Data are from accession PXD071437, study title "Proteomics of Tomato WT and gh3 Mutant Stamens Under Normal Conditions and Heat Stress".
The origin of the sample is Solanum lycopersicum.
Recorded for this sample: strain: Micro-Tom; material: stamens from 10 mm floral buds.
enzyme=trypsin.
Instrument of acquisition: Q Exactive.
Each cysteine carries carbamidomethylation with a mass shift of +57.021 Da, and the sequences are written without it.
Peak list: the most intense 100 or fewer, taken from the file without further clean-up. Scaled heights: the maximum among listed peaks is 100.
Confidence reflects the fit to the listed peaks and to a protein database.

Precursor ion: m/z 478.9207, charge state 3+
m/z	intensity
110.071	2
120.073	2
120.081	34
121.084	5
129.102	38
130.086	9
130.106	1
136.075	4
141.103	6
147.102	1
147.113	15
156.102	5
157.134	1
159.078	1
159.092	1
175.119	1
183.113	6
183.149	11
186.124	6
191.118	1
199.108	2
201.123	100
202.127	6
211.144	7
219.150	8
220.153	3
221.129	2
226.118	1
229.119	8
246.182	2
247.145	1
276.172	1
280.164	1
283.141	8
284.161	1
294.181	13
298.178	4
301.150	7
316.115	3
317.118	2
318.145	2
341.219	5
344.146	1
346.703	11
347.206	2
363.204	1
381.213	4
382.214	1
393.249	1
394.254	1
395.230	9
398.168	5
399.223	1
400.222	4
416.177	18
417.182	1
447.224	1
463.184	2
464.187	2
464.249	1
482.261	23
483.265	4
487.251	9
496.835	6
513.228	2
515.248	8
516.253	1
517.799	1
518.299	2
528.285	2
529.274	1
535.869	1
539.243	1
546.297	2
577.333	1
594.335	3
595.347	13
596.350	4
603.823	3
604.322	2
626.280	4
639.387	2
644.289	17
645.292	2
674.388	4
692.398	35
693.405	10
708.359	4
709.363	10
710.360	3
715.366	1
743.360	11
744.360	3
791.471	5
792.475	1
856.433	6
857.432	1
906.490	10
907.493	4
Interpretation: DIDGKDVPLSTFK
Confidence: secure, 99%
Modified residues: none | Monoisotopic mass: 1433.7402 Da | Precursor mass error: +0.0 ppm | Matched intensity: 76% | Bonds covered: 11 of 12 | Organism: Solanum lycopersicum | Observed mass: 1433.740 Da | Order taken from the database: D1-I2
Peak assignments: 201.123 (a2+), 129.102 (y1-H2O+), 692.398 (y6+), 120.081 (imm(F)), 482.261 (y4+), 416.177 (DGKD internal), 644.289 (b6+), 147.113 (y1+), 595.347 (y5+), 294.181 (y2+), 183.149 (PL-CO internal), 743.360 (b7+), 346.703 (y6++), 693.405 (y6+ M+1), 906.490 (y8+), 395.230 (y3+), 130.086 (y1-NH3+), 229.119 (b2+), 301.150 (DGK internal), 211.144 (PL internal), 186.124 (GK internal), 202.127 (a2+ M+1), 791.471 (y7+), 121.084 (imm(F) M+1), 626.280 (b6-H2O+), 596.350 (y5+ M+1), 674.388 (y6-H2O+), 907.493 (y8+ M+1), 400.222 (GKDV internal), 298.178 (y5++), 483.265 (y4+ M+1), 744.360 (b7+ M+1), 603.823 (y11++), 645.292 (b6+ M+1), 604.322 (y11++ M+1), 347.206 (y6++ M+1), 546.297 (PLSTF internal), 715.366 (a7+), 399.223 (PLST internal), 276.172 (y2-H2O+), 417.182 (DGKD internal M+1), 577.333 (y5-H2O+), 344.146 (b3+), 792.475 (y7+ M+1), 464.249 (y4-H2O+), 517.799 (y9++), 130.106 (y1-H2O+ M+1)